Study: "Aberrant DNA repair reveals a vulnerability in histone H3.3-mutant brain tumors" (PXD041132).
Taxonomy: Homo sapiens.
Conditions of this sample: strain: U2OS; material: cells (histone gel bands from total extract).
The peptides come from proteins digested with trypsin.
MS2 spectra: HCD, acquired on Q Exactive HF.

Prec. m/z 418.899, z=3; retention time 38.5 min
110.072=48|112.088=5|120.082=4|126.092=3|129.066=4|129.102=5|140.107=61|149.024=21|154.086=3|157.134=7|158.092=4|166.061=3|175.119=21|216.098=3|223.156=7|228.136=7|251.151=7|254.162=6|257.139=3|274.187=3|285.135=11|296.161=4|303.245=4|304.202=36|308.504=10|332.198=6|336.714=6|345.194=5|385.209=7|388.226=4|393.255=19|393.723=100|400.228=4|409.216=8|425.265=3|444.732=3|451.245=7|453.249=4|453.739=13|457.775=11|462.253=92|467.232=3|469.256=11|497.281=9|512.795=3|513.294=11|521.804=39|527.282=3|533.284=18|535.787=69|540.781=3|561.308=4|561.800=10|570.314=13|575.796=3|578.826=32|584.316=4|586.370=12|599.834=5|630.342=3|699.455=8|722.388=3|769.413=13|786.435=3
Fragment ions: y1 +R 175.12, y4 +PNF 533.28, y5(2+) +R 345.19, y6 +P 786.44, y6(2+) 393.72, y7(2+) +H 462.25, y7(3+) 308.50, y8(2+) +F 535.79, b2 +K(prop)F 332.20, b3 +H 469.26, y1-NH3 158.09, y6-NH3 769.41, y6-NH3(2+) 385.21, y7-NH3(2+) 453.74, b3-H2O 451.25, a1 157.13, a2 304.20, int PR 254.16, int FH-CO 257.14, int FH 285.14, immonium H 110.07, immonium R-NH3 112.09, immonium F 120.08
Peptide call: K(prop)FHPRPNFR, 90%
Mods: propionylation on K1; Formula: C59H87N19O12; Matched intensity: 58%; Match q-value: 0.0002; Species: Homo sapiens; Precursor neutral mass: 1253.675 Da; Residues whose order the peaks leave open: P6-F8